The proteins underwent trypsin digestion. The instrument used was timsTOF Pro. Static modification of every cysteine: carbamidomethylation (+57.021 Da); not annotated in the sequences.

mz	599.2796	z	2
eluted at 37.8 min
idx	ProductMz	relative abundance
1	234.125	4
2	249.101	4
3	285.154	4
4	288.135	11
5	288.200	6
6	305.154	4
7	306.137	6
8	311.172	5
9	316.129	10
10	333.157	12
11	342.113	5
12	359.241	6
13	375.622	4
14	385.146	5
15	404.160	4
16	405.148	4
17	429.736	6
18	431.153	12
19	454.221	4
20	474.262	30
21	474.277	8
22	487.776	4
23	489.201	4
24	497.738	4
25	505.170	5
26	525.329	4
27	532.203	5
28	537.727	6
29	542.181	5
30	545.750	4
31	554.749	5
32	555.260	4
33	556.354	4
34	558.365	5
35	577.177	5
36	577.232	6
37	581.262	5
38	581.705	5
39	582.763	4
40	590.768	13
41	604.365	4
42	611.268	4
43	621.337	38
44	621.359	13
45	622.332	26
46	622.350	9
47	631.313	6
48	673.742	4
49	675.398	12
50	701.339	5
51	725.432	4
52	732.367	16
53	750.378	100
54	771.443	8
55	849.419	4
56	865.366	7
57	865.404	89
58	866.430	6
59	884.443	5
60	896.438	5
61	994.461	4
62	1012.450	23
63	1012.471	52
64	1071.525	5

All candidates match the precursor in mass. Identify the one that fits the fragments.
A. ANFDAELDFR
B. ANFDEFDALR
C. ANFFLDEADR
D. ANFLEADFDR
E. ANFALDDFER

B, ANFDEFDALR. Totals of matched b and y ions: 4 for A, 10 for B, 3 for C, 3 for D and 3 for E.

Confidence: 99%
Assigned peaks: {"288.200": "y2", "311.172": "y5++", "316.129": "b3-NH3", "333.157": "b3", "359.241": "y3", "431.153": "b4-NH3", "474.262": "y4", "497.738": "y8-H2O++", "554.749": "y9-H2O++", "577.232": "b5", "590.768": "p-NH3++", "621.337": "y5", "732.367": "y6-H2O", "750.378": "y6", "865.404": "y7", "994.461": "y8-H2O", "1012.471": "y8"}